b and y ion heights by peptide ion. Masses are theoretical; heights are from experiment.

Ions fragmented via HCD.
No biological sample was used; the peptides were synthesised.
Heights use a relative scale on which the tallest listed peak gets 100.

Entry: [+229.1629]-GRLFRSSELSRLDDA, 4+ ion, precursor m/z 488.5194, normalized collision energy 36
222.150(100) (b2²⁺),
388.223(100) (b8³⁺),
676.326(91) (y6),
287.192(69) (b1),
789.410(53) (y7),
205.082(47) (y2),
454.928(47) (b10³⁺),
425.917(34) (b9³⁺),
754.889(34) (y13²⁺),
345.208(25) (b7³⁺),
582.999(25) (b13³⁺),
621.341(25) (b14³⁺),
316.198(22) (b6³⁺),
506.962(22) (b11³⁺),
589.294(22) (y5),
581.830(19) (b8²⁺),
352.226(16) (b4²⁺),
544.656(16) (b12³⁺),
698.347(16) (y12²⁺),
1005.485(16) (y9),
517.309(12) (b7²⁺),
681.888(12) (b10²⁺),
918.453(9) (y8),
1092.517(9) (y10),
278.692(6) (b3²⁺),
320.109(6) (y3)

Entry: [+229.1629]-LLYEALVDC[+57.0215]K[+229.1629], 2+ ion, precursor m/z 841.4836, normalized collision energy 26
536.306(100) (y2),
1146.661(81) (b8),
1226.629(42) (y8),
456.338(37) (b2),
651.333(36) (y3),
934.523(36) (y6),
748.444(35) (b4),
1339.713(35) (y9),
343.254(34) (b1),
750.402(33) (y4),
819.481(31) (b5),
1031.634(31) (b7),
932.565(30) (b6),
1063.566(27) (y7),
863.486(26) (y5),
619.402(19) (b3),
376.276(6) (y1),
1306.691(5) (b9)

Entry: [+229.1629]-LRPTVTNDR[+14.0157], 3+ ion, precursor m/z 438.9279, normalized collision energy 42
189.135(100) (y1),
519.252(37) (y4),
343.254(17) (b1),
618.321(16) (y5),
816.421(15) (y7),
418.204(13) (y3),
719.368(11) (y6),
250.181(9) (b2²⁺),
304.162(7) (y2),
506.311(6) (b7²⁺),
563.825(6) (b8²⁺),
349.232(4) (b4²⁺),
408.714(3) (y7²⁺),
449.290(3) (b6²⁺),
398.766(2) (b5²⁺),
972.522(2) (y8)

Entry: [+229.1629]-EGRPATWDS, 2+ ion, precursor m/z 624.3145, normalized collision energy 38
571.793(100) (b8²⁺),
359.213(13) (b1),
514.280(9) (b7²⁺),
889.416(9) (y8),
421.240(8) (b6²⁺),
221.077(6) (y2),
370.716(5) (b5²⁺),
676.294(4) (y6),
106.050(3) (y1),
407.156(3) (y3),
416.234(3) (b2),
841.473(2) (b6),
335.198(1) (b4²⁺),
508.204(1) (y4)

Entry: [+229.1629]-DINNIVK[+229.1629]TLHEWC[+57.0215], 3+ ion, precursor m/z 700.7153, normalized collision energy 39
678.916(100) (b8²⁺),
686.367(99) (b4),
628.392(79) (b7²⁺),
735.458(54) (b9²⁺),
179.048(51) (y1),
345.197(42) (b1),
572.324(39) (b3),
799.451(28) (b5),
458.281(24) (b2),
365.128(16) (y2),
898.520(13) (b6),
803.988(12) (b10²⁺),
631.229(8) (y4),
868.509(5) (b11²⁺)

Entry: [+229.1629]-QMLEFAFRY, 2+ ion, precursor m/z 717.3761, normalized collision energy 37
731.396(100) (b4),
878.464(63) (b5),
949.501(58) (b6),
358.229(44) (b1),
1076.523(41) (y8),
703.356(36) (y5),
489.269(32) (b2),
602.353(27) (b3),
945.483(19) (y7),
1096.570(18) (b7),
832.399(15) (y6),
626.839(14) (b8²⁺),
556.288(7) (y4),
338.182(6) (y2),
182.081(5) (y1),
485.251(4) (y3)

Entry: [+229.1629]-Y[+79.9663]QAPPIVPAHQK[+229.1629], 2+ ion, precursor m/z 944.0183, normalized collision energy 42
672.296(100) (b3),
601.258(98) (b2),
809.483(91) (y5),
473.200(67) (b1),
504.334(61) (y2),
376.276(58) (y1),
641.393(38) (y3),
908.552(20) (y6),
979.485(16) (b6),
1078.554(14) (b7),
1215.741(13) (y9),
712.430(12) (y4),
769.348(11) (b4),
1118.688(11) (y8)

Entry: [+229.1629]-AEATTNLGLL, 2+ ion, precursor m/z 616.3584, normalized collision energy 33
817.425(100) (b6),
987.531(88) (b8),
602.335(26) (b4),
703.382(21) (b5),
245.186(19) (y2),
930.509(19) (b7),
501.287(14) (b3),
132.102(7) (y1),
931.509(7) (y9),
430.250(5) (b2),
302.207(4) (y3),
301.207(3) (b1),
1100.615(3) (b9),
415.292(2) (y4)

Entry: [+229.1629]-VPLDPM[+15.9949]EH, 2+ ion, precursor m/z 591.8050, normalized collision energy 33
654.402(100) (b4),
529.208(47) (y4),
156.077(41) (y1),
329.239(39) (b1),
285.119(12) (y2),
1027.533(9) (b7),
854.371(8) (y7),
898.491(5) (b6),
539.375(4) (b3),
432.155(2) (y3),
751.455(2) (b5),
644.234(1) (y5)

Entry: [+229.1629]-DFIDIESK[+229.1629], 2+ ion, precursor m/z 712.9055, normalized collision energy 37
720.377(100) (b4),
345.197(57) (b1),
705.434(50) (y4),
492.266(43) (b2),
463.308(41) (y2),
820.461(31) (y5),
592.350(28) (y3),
605.350(24) (b3),
962.503(22) (b6),
833.461(20) (b5),
376.276(18) (y1),
1080.614(17) (y7),
933.545(14) (y6),
1049.535(6) (b7)

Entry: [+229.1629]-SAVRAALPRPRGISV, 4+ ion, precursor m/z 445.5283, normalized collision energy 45
388.239(100) (b2),
393.245(56) (b6²⁺),
317.202(51) (b1),
449.787(42) (b7²⁺),
322.208(32) (b4²⁺),
118.086(29) (y1),
487.308(29) (b3),
628.378(20) (y6),
488.304(19) (y14³⁺),
205.118(18) (y2),
568.849(14) (y11²⁺),
357.727(12) (b5²⁺),
384.579(10) (b9³⁺),
487.970(9) (b12³⁺),
441.269(8) (y8²⁺),
497.811(8) (y9²⁺),
498.314(8) (b8²⁺),
624.891(8) (b10²⁺),
318.202(7) (y3),
392.743(7) (y7²⁺),
464.625(6) (y13³⁺),
533.330(6) (y10²⁺),
881.532(6) (y8),
531.325(5) (y5),
468.963(4) (b11³⁺),
785.483(3) (b6),
416.929(2) (b10³⁺)

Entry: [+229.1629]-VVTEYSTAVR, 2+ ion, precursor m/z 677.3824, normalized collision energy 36
658.397(100) (b4),
175.119(99) (y1),
329.239(99) (b1),
1025.526(66) (y9),
428.307(44) (b2),
696.367(44) (y6),
926.458(38) (y8),
821.461(32) (b5),
529.355(27) (b3),
908.493(25) (b6),
1009.540(16) (b7),
1080.578(16) (b8),
1179.646(16) (b9),
825.410(13) (y7),
533.304(11) (y5),
345.224(10) (y3),
274.187(8) (y2),
446.272(8) (y4)

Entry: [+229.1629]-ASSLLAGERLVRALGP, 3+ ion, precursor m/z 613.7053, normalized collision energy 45
588.355(100) (b4),
173.092(87) (y2),
475.271(81) (b3),
116.071(69) (y1),
701.440(36) (b5),
614.367(22) (b10²⁺),
725.467(22) (y7),
769.954(16) (y15²⁺),
557.825(15) (b9²⁺),
612.383(15) (y6),
301.207(14) (b1),
388.239(12) (b2),
663.901(12) (b11²⁺),
772.477(12) (b6),
441.288(11) (y8²⁺),
513.314(9) (y5),
829.498(7) (b7),
958.541(7) (b8),
569.838(5) (y11²⁺),
626.380(5) (y12²⁺),
741.951(4) (b12²⁺),
1138.669(4) (y11),
286.176(3) (y3),
881.568(3) (y8),
505.809(2) (y9²⁺)